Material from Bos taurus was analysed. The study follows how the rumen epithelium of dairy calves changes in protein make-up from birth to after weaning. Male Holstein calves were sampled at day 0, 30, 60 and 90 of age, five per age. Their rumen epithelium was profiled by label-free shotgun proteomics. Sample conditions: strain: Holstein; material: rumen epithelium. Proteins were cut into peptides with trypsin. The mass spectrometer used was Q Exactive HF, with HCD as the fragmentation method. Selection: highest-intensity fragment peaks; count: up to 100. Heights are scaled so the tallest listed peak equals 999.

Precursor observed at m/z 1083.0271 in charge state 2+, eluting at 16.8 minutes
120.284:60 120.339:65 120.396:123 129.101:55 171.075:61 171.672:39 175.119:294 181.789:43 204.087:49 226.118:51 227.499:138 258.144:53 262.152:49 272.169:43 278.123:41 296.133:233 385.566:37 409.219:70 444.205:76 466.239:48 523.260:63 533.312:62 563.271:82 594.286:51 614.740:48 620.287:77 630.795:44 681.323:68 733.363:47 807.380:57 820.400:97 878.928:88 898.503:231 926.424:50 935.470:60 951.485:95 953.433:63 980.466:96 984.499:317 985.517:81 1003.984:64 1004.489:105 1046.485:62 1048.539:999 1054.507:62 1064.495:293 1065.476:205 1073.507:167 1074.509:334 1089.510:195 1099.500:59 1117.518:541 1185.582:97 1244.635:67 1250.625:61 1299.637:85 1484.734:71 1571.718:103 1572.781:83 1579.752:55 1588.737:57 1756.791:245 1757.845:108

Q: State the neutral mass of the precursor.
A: By the relation M = (m/z − 1.00728) × 2, M is 2164.040 Da.

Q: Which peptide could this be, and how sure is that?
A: GTHLGGASGQGGHPPGYTSLASR, probability 99%

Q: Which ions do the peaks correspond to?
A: {"y10": 1048.539, "b13": 1117.518, "precursor-NH3++": 1074.509, "y1": 175.119, "b3": 296.133, "a13": 1089.510, "y21++ iso1": 1004.489, "y11": 1185.582, "b12": 980.466, "y9": 951.485, "y19++": 878.928, "y13": 1299.637, "y15": 1484.734, "b4": 409.219, "b8": 681.323, "y21++": 1003.984, "b6": 523.260, "y22++": 1054.507, "y5": 533.312, "y20++": 935.470, "b13-H2O": 1099.500, "y2": 262.152, "b5": 466.239, "b3-H2O": 278.123}

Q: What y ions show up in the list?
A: y1, y2, y5, y9, y10, y11, y13, y15, y19, y20, y21 and y22.

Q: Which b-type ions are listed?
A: b3, b4, b5, b6, b8, b12 and b13.